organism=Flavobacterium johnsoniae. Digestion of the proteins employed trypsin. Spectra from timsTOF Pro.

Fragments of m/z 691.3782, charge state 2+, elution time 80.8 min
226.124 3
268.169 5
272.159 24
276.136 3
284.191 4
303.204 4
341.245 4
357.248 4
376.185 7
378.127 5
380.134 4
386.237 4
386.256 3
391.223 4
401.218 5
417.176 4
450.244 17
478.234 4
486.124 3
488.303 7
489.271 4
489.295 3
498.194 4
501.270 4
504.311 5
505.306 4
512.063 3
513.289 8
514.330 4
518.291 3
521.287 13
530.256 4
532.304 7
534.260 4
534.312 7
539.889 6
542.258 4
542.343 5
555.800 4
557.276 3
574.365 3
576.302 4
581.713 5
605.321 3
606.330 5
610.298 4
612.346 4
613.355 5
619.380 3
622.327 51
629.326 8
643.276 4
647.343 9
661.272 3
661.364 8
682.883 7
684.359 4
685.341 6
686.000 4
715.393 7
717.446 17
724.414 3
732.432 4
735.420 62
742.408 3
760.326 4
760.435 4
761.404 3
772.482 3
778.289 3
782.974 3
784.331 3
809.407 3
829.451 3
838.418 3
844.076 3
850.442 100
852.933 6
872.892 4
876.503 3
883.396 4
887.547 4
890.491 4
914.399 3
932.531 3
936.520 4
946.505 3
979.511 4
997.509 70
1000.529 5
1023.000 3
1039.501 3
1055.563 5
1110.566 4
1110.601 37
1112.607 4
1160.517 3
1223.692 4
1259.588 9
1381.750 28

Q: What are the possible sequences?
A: TGLLFDLTAGFAR (confidence 0.99)

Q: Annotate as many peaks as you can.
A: 450.244 y4, 521.287 y5, 622.327 y6, 735.420 y7, 850.442 y8, 997.509 y9, 1110.601 y10, 555.800 y10^2+, 1223.692 y11, 612.346 y11^2+, 272.159 b3, 532.304 b5, 647.343 b6, 760.435 b7, 979.511 y9-H2O, 629.326 b6-H2O, 742.408 b7-H2O, 732.432 a7, 1381.750 prec, 276.136 internal-AGF, 376.185 internal-LFD, 489.271 internal-LLFD

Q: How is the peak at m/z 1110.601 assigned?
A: m/z 1110.601 is labelled y10, which refers to the last 10 residues (LFDLTAGFAR), charge 1+.